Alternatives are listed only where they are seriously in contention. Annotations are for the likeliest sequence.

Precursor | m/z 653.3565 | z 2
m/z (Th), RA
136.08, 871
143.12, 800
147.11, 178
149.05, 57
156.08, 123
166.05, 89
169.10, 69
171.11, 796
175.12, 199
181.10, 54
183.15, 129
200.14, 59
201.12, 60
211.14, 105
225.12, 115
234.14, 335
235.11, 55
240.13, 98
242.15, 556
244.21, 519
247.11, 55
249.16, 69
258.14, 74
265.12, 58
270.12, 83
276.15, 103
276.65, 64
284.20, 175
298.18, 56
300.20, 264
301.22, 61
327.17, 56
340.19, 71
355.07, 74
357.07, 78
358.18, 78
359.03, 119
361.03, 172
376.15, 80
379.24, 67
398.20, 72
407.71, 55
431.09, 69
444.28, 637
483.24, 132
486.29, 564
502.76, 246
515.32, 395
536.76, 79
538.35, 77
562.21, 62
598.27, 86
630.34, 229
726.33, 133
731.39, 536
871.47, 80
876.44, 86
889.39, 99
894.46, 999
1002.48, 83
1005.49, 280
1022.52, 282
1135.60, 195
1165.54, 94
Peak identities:
imm. Y: 136.08
a2: 143.12
y1: 147.11
int. AP: 169.10
b2: 171.11
int. PI-CO: 183.15
int. IS: 201.12
int. PI: 211.14
y2: 234.14
int. LQ: 242.15
int. YT-H2O: 247.11
int. YT: 265.12
b3: 284.20
int. PIS: 298.18
y4: 444.28
y9-H2O²⁺: 502.76
y5: 515.32
y6: 630.34
y7: 731.39
y8-H2O: 876.44
y8: 894.46
y9-NH3: 1005.49
y9: 1022.52
y10: 1135.60
Top hit: AVLQYTDAPISK
P(correct): 99%
Modified residues: none
Theoretical neutral mass: 1304.6976 Da
Error: +0.6 ppm
Matched intensity: 64%
Cleavages seen: 9 of 11
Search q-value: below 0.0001
From protein: Uncharacterized protein (EHI_108730, C4M837)
Location: 259-270
Stretches of unproven order: A1-V2, P9-I10

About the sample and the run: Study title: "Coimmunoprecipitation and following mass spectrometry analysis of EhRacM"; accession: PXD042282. Derived from Entamoeba histolytica HM-1:IMSS. Experimental condition: strain: HM-1:IMSS; material: trophozoites; genotype: HA-EhRacM overexpression; treatment: DSP crosslinking; medium: BIS medium; extract: anti-HA co-immunoprecipitation eluate. The protease used was trypsin. The instrument was Orbitrap Fusion Lumos.